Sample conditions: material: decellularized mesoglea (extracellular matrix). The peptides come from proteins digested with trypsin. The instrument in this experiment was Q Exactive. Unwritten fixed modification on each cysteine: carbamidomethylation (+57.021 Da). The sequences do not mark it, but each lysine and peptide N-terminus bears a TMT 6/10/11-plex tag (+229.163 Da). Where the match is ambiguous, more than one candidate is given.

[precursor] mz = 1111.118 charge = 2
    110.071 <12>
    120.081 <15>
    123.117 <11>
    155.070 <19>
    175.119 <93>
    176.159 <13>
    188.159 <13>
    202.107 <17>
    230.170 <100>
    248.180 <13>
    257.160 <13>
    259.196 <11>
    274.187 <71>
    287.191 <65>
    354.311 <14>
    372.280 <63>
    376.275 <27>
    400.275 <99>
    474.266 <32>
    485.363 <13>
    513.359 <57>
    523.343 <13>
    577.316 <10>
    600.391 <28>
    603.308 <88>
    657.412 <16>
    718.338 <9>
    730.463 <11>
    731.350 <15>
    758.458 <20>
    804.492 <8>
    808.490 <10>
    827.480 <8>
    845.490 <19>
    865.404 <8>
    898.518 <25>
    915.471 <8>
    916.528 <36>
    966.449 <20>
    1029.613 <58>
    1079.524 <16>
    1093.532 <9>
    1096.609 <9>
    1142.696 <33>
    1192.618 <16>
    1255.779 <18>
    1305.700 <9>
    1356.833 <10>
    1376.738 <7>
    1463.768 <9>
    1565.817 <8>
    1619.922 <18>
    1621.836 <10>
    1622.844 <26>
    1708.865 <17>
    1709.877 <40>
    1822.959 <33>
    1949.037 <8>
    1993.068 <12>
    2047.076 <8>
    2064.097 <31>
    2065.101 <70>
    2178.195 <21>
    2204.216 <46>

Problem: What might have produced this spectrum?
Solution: GILSGTSALLLTFDEAEVR
Estimated confidence: 0.99

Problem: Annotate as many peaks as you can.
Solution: {"imm(F)": 120.08, "y1": 175.12, "tag ion": 230.17, "y2-NH3": 257.16, "a1": 259.20, "y2": 274.19, "b1": 287.19, "a2": 372.28, "b2": 400.28, "y4": 474.27, "a3": 485.36, "b3": 513.36, "b4": 600.39, "y5": 603.31, "b5": 657.41, "y6": 718.34, "a6": 730.46, "b6": 758.46, "b7-H2O": 827.48, "b7": 845.49, "y7": 865.40, "b8-H2O": 898.52, "b8": 916.53, "y8": 966.45, "b9": 1029.61, "y9": 1079.52, "b10": 1142.70, "y10": 1192.62, "b11": 1255.78, "y11": 1305.70, "b12": 1356.83, "y12": 1376.74, "y13": 1463.77, "y15": 1621.84, "y16": 1708.87}

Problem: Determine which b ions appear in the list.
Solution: b1, b2, b3, b4, b5, b6, b7, b8, b9, b10, b11 and b12.

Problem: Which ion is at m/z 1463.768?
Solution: Assignment for m/z 1463.768: y13, i.e. the last 13 residues (SALLLTFDEAEVR), charge 1+.

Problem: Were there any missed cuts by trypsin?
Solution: No.